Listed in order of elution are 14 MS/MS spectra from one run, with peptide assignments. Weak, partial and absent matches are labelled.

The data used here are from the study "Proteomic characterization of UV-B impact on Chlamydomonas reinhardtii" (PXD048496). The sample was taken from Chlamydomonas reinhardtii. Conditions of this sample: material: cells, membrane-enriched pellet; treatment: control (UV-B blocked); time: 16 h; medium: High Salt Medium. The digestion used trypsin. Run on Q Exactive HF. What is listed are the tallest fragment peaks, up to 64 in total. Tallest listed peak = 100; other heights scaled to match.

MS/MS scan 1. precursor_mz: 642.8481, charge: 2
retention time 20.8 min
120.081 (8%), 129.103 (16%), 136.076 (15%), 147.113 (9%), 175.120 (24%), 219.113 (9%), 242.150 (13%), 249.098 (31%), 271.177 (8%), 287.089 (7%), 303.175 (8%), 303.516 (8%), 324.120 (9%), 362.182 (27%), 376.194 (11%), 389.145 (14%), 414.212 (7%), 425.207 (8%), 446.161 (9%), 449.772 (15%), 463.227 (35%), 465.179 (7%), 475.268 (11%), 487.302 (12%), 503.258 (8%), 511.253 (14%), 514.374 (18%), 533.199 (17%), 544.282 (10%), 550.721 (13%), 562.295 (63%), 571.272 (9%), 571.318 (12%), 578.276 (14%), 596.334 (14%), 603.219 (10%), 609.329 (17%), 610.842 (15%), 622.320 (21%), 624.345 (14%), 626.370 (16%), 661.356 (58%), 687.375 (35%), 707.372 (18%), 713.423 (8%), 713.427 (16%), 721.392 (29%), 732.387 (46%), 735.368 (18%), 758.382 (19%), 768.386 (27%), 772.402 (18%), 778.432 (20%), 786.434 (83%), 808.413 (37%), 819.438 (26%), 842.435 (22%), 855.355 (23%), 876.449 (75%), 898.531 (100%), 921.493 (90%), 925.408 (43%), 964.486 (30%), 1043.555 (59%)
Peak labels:
175.120	y1 +R
303.175	y2 +Q
487.302	y4 +AL
687.375	y6 +AE
786.434	y7 +V
1043.555	y9 +EQ
242.150	b2 +LQ
Potential peptides: {"LQEQVAEALQR": "98%"}
Mods: none | Theoretical neutral mass: 1283.6834 Da | Backbone bonds with an ion: 6 of 10 | Order not fixed by the main ion series: L1-Q2, E3-Q4, A6-E7, A8-L9

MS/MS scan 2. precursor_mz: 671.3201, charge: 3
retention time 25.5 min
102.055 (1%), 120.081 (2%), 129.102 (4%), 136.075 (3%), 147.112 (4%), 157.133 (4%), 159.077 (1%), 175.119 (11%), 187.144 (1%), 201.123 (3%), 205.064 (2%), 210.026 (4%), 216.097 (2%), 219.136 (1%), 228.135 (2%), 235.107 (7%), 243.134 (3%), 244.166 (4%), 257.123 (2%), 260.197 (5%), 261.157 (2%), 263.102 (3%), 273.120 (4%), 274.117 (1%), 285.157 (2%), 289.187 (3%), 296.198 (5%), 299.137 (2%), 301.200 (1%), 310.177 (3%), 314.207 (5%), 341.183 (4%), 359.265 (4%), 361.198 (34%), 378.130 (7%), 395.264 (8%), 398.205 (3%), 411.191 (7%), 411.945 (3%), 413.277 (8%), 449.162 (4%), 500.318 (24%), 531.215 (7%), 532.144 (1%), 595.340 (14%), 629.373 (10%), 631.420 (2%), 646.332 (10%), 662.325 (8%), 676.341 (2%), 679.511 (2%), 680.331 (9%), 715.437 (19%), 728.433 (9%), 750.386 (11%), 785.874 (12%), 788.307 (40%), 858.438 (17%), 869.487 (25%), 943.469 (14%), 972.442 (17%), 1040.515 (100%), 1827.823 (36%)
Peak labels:
175.119	y1 +R
361.198	y2 +W
646.332	y5 +VAD
943.469	y8 +PEA
1040.515	y9 +P
785.874	y14++
1827.823	y17 +AAD
972.442	b10
157.133	a2
102.055	imm. E
Potential peptides: {"LAAADSDRGDPPEAVADWR": "90%"}
Mods: none | Theoretical neutral mass: 2010.9395 Da | Backbone bonds with an ion: 7 of 18 | Order not fixed by the main ion series: L1-A2, A3-D5, S6-D10, P12-A14, V15-D17

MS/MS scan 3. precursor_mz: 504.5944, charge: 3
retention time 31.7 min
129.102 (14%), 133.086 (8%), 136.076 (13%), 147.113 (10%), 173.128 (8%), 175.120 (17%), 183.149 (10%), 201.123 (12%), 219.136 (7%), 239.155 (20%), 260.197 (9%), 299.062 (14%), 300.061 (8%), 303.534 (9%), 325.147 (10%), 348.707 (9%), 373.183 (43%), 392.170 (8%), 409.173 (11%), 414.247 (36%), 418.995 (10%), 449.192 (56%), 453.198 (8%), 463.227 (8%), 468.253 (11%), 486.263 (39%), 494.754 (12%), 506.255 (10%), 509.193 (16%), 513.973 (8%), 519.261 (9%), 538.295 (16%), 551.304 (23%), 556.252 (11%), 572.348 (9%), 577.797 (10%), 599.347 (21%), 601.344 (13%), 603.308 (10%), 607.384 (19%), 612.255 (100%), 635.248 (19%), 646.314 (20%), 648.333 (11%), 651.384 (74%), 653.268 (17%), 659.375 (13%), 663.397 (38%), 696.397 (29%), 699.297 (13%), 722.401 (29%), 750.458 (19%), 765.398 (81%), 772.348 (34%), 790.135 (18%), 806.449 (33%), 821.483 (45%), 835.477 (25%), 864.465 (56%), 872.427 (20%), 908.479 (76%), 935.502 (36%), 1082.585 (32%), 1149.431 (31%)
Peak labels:
147.113	y1 +K
260.197	y2 +L
607.384	y5 +SFL
722.401	y6 +D
835.477	y7 +L
509.193	b4
453.198	b8++
129.102	y1-H2O
772.348	b7-H2O
Potential peptides: {"M(+15.99)SHHPALDSFLLK": "90%"}
Mods: oxidation on M1 | Theoretical neutral mass: 1510.7602 Da | Backbone bonds with an ion: 6 of 12 | Order not fixed by the main ion series: M1-H4, P5-A6, S9-L11

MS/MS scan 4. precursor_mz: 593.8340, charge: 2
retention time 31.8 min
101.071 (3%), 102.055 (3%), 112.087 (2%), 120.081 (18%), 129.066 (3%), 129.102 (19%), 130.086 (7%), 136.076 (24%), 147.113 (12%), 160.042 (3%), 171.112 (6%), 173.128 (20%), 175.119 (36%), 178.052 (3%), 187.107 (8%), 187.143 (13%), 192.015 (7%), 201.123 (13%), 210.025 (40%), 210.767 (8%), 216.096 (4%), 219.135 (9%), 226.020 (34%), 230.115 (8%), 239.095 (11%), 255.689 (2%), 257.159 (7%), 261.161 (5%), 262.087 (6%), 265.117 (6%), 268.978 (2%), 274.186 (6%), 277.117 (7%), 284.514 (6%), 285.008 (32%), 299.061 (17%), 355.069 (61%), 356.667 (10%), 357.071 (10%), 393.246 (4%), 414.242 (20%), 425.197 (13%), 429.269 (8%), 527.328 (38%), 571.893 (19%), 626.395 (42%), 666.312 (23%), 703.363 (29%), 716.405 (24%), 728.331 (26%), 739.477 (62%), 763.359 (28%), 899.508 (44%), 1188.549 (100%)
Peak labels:
175.119	y1 +R
414.242	y4 +APA
527.328	y5 +L
626.395	y6 +V
739.477	y7 +L
899.508	y8 +C(+57.02)
187.107	b2 +SV
112.087	imm. R-NH3
Potential peptides: {"SVTC(+57.02)LVLAPAR": "99%"}
Mods: carbamidomethylation on C4 | Theoretical neutral mass: 1185.6540 Da | Backbone bonds with an ion: 7 of 10 | Order not fixed by the main ion series: S1-V2, A8-A10

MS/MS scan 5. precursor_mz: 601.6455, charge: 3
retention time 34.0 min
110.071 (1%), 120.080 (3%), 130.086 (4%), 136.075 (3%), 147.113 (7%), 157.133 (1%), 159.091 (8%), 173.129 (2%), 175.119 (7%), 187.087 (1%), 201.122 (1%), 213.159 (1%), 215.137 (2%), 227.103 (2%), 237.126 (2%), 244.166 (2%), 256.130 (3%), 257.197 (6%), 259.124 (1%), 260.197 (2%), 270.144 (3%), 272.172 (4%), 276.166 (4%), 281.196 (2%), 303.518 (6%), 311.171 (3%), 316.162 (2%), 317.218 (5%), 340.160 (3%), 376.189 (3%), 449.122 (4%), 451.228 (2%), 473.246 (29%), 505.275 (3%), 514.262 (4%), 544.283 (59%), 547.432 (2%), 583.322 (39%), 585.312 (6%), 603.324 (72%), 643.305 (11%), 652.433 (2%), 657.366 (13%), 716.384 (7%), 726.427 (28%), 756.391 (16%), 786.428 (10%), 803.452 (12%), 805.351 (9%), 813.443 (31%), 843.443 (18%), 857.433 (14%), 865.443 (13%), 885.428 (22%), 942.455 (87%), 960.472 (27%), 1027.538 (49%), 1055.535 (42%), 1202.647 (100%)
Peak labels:
175.119	y1 +R
376.189	y4 +SGG
473.246	y5 +P
237.126	y5++
544.283	y6 +A
657.366	y7 +I
843.443	y8 +W
813.443	b8
960.472	b9 +M(+15.99)
256.130	internal APS
159.091	imm. W
Potential peptides: {"KLNEGGTLM(+15.99)WIAPSGGR": "90%"}
Mods: oxidation on M9 | Theoretical neutral mass: 1801.9145 Da | Backbone bonds with an ion: 7 of 16 | Order not fixed by the main ion series: K1-L8, S14-G16

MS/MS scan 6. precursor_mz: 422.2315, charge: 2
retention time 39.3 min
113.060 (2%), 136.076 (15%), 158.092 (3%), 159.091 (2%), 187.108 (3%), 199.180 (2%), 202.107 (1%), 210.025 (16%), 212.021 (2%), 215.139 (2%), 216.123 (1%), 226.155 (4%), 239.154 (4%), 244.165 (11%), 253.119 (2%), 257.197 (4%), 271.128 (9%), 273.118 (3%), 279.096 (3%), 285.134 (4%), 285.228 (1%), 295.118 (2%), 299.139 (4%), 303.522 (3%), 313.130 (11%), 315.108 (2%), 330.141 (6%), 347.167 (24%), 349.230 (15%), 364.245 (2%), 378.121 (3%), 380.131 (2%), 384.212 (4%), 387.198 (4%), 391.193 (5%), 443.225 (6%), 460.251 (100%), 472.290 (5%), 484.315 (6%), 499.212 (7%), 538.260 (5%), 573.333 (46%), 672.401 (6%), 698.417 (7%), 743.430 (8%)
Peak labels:
573.333	y6
672.401	y7 +V
271.128	b2 +(+42.01)-EV
187.108	y2-NH3
253.119	b2-H2O
Potential peptides: {"(+42.01)-EVQGALGK": "80%"}

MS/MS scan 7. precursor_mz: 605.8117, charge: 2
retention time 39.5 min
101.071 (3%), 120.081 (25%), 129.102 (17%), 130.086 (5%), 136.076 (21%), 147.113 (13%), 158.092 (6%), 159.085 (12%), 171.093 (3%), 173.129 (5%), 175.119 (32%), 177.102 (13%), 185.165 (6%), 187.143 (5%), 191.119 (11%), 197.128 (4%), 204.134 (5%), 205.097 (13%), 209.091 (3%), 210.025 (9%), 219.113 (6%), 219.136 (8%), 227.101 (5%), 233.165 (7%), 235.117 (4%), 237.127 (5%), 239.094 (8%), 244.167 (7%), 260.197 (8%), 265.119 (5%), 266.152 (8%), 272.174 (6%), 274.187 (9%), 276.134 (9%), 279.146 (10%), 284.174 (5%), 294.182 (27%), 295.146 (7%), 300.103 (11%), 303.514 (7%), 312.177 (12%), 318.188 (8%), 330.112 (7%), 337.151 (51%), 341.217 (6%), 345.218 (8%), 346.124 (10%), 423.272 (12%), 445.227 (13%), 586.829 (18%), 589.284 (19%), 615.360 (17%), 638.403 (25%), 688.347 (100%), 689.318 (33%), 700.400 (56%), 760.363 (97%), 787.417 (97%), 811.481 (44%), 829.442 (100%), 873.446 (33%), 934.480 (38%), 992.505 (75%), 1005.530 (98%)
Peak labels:
175.119	y1 +R
274.187	y2 +V
700.400	y6
829.442	y7 +E
992.505	y8 +Y
219.113	b2 +AF
158.092	y1-NH3
191.119	a2
120.081	imm. F
136.076	imm. Y
Potential peptides: {"AFYESLPEVR": "80%", "GFAFVNYVHR picked at isotope +1": "15%"}

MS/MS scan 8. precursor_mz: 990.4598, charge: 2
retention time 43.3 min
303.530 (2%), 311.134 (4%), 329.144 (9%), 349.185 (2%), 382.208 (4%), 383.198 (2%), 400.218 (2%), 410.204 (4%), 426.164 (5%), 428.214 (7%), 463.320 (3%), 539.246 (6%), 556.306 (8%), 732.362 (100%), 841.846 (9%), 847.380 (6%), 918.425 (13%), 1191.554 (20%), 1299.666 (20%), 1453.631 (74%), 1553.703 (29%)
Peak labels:
349.185	y3 +SSR
732.362	y8
847.380	y9 +D
918.425	y10 +A
1191.554	y12 +C(+57.02)I
1453.631	y14 +FD
329.144	b3 +EAQ
428.214	b4 +V
311.134	b3-H2O
410.204	b4-H2O
400.218	a4
Potential peptides: {"EAQVVFDC(+57.02)IADPASGASSR": "90%"}
Mods: carbamidomethylation on C8 | Theoretical neutral mass: 1978.9055 Da | Backbone bonds with an ion: 8 of 18 | Order not fixed by the main ion series: E1-Q3, F6-D7, C8-I9, P12-A16, S17-R19

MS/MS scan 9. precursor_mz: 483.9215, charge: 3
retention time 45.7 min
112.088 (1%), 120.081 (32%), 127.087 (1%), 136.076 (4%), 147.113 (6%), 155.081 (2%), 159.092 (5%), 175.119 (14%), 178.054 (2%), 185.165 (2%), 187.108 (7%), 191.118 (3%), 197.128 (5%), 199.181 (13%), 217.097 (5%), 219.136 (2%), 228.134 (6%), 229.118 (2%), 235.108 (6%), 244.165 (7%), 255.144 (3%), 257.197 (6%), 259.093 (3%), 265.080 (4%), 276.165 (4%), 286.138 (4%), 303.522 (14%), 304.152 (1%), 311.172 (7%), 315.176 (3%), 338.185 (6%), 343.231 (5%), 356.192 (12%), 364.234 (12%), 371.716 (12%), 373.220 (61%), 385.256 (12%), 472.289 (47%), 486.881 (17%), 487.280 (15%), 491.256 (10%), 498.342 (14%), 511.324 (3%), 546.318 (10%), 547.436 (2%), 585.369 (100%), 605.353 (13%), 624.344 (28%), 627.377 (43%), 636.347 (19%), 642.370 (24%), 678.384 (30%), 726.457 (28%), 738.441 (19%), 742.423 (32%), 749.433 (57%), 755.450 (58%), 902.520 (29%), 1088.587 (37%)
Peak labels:
147.113	y1 +K
244.165	y2 +P
642.370	y5 +NRQ
755.450	y6 +I
902.520	y7 +F
487.280	y8++ +A
1088.587	y9 +D
235.108	a2
286.138	internal VDA
112.088	imm. R-NH3
120.081	imm. F
Potential peptides: {"FDVDAFINRQPK": "99%"}
Mods: none | Theoretical neutral mass: 1448.7412 Da | Backbone bonds with an ion: 7 of 11 | Order not fixed by the main ion series: F1-V3, N8-Q10
Likely also present: ILHSINALLVPTR, charge 3, m/z 482.96; its peaks: y1 175.119, y2 276.165, b3 364.234, y3 373.220, y4 472.289, y5 585.369, b7 749.433

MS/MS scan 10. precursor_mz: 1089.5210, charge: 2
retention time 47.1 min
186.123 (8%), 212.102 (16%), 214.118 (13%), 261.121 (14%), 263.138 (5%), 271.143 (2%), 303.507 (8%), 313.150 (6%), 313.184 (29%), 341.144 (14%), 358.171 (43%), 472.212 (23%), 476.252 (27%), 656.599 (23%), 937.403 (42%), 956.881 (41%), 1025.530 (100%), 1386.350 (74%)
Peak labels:
261.121	y2 +NQ
358.171	y3 +P
472.212	y4 +N
214.118	b2 +NV
313.184	b3 +V
476.252	b4 +Y
341.144	y3-NH3
186.123	a2
313.150	internal PNT
Potential peptides: {"NVVYLPNTGNM(+15.99)LM(+15.99)QVNPNQ": "90%"}
Mods: oxidation on M11 and oxidation on M13 | Theoretical neutral mass: 2177.0245 Da | Backbone bonds with an ion: 6 of 18 | Order not fixed by the main ion series: N1-V2, L5-V15, N18-Q19

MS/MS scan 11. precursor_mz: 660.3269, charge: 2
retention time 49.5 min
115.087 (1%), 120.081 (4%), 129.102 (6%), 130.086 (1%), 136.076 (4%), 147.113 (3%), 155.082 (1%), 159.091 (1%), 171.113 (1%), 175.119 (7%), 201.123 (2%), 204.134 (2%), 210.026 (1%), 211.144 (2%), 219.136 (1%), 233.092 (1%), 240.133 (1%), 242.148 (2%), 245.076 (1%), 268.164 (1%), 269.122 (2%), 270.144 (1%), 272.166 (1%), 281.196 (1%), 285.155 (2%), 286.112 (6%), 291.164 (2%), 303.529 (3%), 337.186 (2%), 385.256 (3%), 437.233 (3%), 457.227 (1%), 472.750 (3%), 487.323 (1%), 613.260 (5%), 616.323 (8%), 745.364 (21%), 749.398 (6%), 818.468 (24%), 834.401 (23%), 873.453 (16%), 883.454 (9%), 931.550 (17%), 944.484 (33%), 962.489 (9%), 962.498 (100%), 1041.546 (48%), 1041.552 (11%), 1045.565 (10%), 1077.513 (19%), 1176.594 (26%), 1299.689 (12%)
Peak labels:
175.119	y1 +R
616.323	y4 +FFF
745.364	y5 +E
873.453	y6 +K
437.233	y6++
944.484	y7 +A
472.750	y7++
1041.552	y8 +P
120.081	imm. F
136.076	imm. Y
Potential peptides: {"YDPAKEFFFR": "99%"}
Mods: none | Theoretical neutral mass: 1318.6346 Da | Backbone bonds with an ion: 6 of 9 | Order not fixed by the main ion series: Y1-D2

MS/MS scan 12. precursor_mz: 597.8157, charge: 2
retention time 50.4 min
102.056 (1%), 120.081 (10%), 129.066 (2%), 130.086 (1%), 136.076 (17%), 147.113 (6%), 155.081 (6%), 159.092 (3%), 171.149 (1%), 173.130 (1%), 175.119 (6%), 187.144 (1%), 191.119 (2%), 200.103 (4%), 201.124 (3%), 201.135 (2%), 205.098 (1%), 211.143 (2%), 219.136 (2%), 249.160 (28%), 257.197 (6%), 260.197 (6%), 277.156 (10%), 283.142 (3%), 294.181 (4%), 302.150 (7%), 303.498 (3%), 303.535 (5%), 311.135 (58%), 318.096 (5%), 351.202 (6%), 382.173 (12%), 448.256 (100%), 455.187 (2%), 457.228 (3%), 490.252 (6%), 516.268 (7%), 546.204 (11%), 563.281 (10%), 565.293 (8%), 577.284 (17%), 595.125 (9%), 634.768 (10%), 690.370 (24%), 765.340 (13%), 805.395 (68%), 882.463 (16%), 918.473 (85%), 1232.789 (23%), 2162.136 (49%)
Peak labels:
147.113	y1 +K
260.197	y2 +I
490.252	y4 +DD
577.284	y5 +S
690.370	y6 +I
805.395	y7 +D
918.473	y8 +L
277.156	b2 +IY
130.086	y1-NH3
249.160	a2
318.096	internal SDD
136.076	imm. Y
Potential peptides: {"IYLDISDDIK": "99%"}
Mods: none | Theoretical neutral mass: 1193.6180 Da | Backbone bonds with an ion: 7 of 9 | Order not fixed by the main ion series: I1-Y2

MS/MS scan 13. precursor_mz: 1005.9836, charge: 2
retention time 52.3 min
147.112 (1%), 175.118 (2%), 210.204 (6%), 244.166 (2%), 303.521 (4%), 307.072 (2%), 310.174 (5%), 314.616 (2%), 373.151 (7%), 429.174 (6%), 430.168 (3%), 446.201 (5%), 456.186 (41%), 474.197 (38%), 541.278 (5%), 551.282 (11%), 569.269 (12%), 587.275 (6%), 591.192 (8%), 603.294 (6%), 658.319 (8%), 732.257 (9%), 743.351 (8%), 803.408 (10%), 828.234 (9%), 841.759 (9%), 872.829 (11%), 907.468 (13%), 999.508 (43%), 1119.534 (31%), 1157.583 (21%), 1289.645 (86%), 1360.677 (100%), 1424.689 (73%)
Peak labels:
147.112	y1 +K
310.174	y2 +Y
907.468	y8
1424.689	y13
373.151	b3 +(-17.03)-QFN
474.197	b4 +T
587.275	b5 +I
658.319	b6 +A
1119.534	y10-CH4SO
1289.645	y12-CH4SO
1360.677	y13-CH4SO
456.186	b4-H2O
569.269	b5-H2O
446.201	a4
Potential peptides: {"(-17.03)-QFNTIAGLM(+15.99)EGTARPDYK": "90%"}
Mods: cyclisation to pyroglutamate on the N-terminus and oxidation on M9 | Theoretical neutral mass: 2009.9517 Da | Backbone bonds with an ion: 7 of 17 | Order not fixed by the main ion series: Q1-N3, G7-E10, G11-D16

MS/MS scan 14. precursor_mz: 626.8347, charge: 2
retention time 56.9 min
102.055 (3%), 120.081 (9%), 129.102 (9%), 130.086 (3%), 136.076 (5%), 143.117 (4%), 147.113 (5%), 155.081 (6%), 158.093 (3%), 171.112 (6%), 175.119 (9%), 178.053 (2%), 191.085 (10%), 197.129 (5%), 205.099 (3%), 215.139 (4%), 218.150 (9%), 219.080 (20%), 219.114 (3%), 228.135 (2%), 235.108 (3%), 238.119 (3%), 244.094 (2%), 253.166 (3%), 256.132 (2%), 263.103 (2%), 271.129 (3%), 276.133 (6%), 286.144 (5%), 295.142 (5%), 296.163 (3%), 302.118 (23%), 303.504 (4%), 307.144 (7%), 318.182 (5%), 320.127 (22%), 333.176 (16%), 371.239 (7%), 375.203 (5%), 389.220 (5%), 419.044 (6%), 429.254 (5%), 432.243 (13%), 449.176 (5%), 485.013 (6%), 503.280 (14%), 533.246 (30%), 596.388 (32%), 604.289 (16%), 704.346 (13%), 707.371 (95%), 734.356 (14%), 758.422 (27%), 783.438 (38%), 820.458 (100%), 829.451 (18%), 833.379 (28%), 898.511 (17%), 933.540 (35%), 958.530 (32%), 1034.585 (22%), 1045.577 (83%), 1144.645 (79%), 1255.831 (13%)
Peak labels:
147.113	y1 +K
218.150	y2 +A
333.176	y3 +D
432.243	y4 +V
503.280	y5 +A
707.371	y7 +GF
820.458	y8 +L
933.540	y9 +I
1034.585	y10 +T
219.080	b2 +M(+15.99)A
320.127	b3 +T
129.102	y1-H2O
130.086	y1-NH3
155.081	b2-CH4SO
302.118	b3-H2O
191.085	a2
276.133	internal GFA
318.182	internal LGF
375.203	internal GFAV
389.220	internal LGFA
120.081	imm. F
Potential peptides: {"M(+15.99)ATILGFAVDAK": "99%"}
Mods: oxidation on M1 | Theoretical neutral mass: 1251.6533 Da | Backbone bonds with an ion: 9 of 11 | Order not fixed by the main ion series: M1-A2, G6-F7
Likely also present: LGEDFGIVSTFNPKPVR, charge 3, m/z 626.00; its peaks: b2 171.112, y1 175.119, y3 371.239, y5 596.388, y9 1045.577, y10 1144.645